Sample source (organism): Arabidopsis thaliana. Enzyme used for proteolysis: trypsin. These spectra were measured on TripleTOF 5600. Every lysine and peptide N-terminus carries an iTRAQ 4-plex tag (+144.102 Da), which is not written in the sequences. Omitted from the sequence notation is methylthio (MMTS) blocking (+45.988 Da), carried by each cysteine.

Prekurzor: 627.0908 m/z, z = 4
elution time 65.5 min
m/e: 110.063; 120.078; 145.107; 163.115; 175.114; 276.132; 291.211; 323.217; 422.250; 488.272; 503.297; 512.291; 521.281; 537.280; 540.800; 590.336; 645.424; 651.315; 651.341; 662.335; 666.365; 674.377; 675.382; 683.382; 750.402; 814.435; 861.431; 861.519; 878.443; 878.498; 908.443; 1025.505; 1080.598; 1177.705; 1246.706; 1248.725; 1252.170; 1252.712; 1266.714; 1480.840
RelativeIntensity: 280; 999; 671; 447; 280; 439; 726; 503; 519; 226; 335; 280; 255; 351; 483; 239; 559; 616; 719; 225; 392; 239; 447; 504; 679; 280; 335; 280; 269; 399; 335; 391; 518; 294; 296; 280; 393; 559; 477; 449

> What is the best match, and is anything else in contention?
KLDFSSGGVSTIFQVNDMK
How sure: 99%

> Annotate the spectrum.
[(120.078, "Imm-F"), (276.132, "internal FQ"), (291.211, "y1"), (323.217, "b3++"), (422.250, "y2"), (512.291, "b7++"), (537.280, "y3"), (540.800, "b8++"), (590.336, "b9++"), (645.424, "b3"), (651.315, "y4"), (675.382, "b11-H2O++"), (750.402, "y5"), (814.435, "b13++"), (861.431, "y6-NH3"), (861.519, "b5-H2O"), (878.443, "y6"), (1025.505, "y7"), (1080.598, "b8"), (1266.714, "b10"), (1480.840, "b12")]

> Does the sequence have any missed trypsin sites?
1; cleavage was missed after K1.

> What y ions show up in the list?
y1, y2, y3, y4, y5, y6 and y7.

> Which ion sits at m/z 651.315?
At m/z 651.315: y4, corresponding to the last 4 residues (NDMK), charge 1+.

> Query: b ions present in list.
b3, b7, b8, b9, b10, b12 and b13.